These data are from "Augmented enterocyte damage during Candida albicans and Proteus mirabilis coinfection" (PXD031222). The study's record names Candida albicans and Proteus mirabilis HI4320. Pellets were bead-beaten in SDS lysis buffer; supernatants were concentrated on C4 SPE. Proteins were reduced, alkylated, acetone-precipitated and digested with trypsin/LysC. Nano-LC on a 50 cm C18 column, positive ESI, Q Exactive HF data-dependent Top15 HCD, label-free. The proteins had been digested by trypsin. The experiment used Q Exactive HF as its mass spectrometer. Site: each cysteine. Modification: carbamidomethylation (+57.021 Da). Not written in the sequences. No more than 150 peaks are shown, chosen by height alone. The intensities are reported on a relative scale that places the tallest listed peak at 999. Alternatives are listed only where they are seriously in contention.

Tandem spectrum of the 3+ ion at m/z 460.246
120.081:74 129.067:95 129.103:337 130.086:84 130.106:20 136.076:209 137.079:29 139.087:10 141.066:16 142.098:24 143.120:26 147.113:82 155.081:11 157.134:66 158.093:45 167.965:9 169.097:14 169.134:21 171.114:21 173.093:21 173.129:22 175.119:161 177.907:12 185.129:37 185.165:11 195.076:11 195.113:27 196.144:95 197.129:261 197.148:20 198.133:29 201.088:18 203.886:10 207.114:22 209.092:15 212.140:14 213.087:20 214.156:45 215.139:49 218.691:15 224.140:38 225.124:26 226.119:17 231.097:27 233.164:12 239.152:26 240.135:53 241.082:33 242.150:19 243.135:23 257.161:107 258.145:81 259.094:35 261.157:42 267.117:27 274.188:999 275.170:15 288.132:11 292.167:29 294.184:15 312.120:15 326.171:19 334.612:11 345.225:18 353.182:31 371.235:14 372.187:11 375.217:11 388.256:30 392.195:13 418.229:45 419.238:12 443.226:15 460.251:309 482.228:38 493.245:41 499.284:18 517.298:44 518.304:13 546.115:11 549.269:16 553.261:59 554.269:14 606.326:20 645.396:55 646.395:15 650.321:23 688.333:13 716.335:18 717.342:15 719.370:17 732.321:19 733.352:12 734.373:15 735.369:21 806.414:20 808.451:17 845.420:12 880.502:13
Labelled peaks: {"147.113": "y1", "275.170": "y2", "388.256": "y3", "517.298": "y4", "645.396": "y5", "808.451": "y6", "242.150": "b2", "129.103": "y1-H2O", "130.086": "y1-NH3", "257.161": "y2-H2O", "258.145": "y2-NH3", "371.235": "y3-NH3", "499.284": "y4-H2O", "224.140": "b2-H2O", "225.124": "b2-NH3", "353.182": "b3-H2O", "482.228": "b4-H2O", "553.261": "b5-H2O", "716.335": "b6-H2O", "214.156": "a2", "136.076": "Imm-Y", "130.106": "y1-H2O isotope", "137.079": "Imm-Y isotope", "518.304": "y4 isotope", "554.269": "b5-H2O isotope", "646.395": "y5 isotope", "717.342": "b6-H2O isotope"}
Peptide candidates:
1) QIEEAYKELQK (99%)
Chemical formula: C61H99N15O21 | Monoisotopic mass: 1377.7140 Da | Share of listed intensity explained: 30% | Organism: Proteus mirabilis | Precursor neutral mass: 1377.716 Da | Order not fixed by the main ion series: Q1-I2, E3-A5
Probably co-isolated: LAELTMNK (2+), giving b2 185.129, y2 261.157, y3 392.195, y4 493.245, y5 606.326, y6 735.369, y7 806.414